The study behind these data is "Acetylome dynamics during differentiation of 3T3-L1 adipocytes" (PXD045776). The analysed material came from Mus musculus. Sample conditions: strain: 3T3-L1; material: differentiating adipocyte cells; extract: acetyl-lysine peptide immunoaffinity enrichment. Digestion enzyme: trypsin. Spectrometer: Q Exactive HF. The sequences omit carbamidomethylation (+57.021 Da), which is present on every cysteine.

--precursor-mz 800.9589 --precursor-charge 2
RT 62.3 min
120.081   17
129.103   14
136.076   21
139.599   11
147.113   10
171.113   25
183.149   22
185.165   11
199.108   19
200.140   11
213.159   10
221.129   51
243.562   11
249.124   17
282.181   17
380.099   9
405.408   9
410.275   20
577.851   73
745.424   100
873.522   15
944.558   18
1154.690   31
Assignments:
y1: 147.113
y7: 745.424
y8: 873.522
y9: 944.558
y11: 1154.690
y11++: 577.851
b2: 249.124
y1-H2O: 129.103
a2: 221.129
internal PT-CO: 171.113
internal PT: 199.108
internal AK: 200.140
internal PIA: 282.181
internal PIAK: 410.275
imm(F): 120.081
Likeliest peptide: TFPTPIAKPPVFTGK
Estimated probability: 0.90
Chemical formula: C78H121N17O19
Calculated mass: 1599.9025 Da
Precursor error: +0.5 ppm
Intensity explained: 81%
Backbone bonds with an ion: 6 of 14
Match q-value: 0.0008
Protein: Lipoamide acyltransferase component of branched-chain alpha-keto acid dehydrogenase complex, mitochondrial (Dbt, P53395)
Organism: Mus musculus
Observed mass: 1599.903 Da
Residues whose order the peaks leave open: T1-F2, P3-T4, P5-I6, P9-G14